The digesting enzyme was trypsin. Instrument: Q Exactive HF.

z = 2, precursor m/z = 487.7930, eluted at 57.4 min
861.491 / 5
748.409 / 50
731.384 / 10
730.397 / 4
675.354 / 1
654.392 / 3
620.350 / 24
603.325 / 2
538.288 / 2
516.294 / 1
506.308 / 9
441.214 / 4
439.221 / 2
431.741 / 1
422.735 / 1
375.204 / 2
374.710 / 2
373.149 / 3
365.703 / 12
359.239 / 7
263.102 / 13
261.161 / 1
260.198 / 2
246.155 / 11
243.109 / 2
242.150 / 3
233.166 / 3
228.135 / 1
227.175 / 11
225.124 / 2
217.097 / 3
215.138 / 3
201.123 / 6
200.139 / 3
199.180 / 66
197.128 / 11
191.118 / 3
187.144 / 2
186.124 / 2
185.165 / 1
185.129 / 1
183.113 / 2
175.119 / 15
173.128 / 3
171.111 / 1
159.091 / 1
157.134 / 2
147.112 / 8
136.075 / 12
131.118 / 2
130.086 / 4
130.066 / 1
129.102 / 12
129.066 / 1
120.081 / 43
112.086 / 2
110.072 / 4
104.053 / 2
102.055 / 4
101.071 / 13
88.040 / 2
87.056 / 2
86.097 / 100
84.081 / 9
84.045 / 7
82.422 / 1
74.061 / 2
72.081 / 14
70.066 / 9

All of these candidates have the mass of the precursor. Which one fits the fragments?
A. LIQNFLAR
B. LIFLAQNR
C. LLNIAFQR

Selected: A, LIQNFLAR. b and y ions matched in the spectrum: 9 for A, 5 for B and 5 for C.

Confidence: confident
Assigned peaks:
ion	m/z
imm(L/I)	86.097
a2	199.180
y6	748.409
imm(F)	120.081
y5	620.350
y1	175.119
imm(Q)	101.071
b2	227.175
y2	246.155
y6-NH3	731.384
y4	506.308
imm(Q-NH3)	84.045
y3	359.239
y7	861.491
int. FL-CO	233.166
int. IQ	242.150
int. QN	243.109
y5-NH3	603.325
int. LA-CO	157.134
imm(N)	87.056
int. NFL	375.204
y6(2+)	374.710
imm(R-NH3)	112.086
y7-NH3(2+)	422.735
int. LA	185.129
int. FL	261.161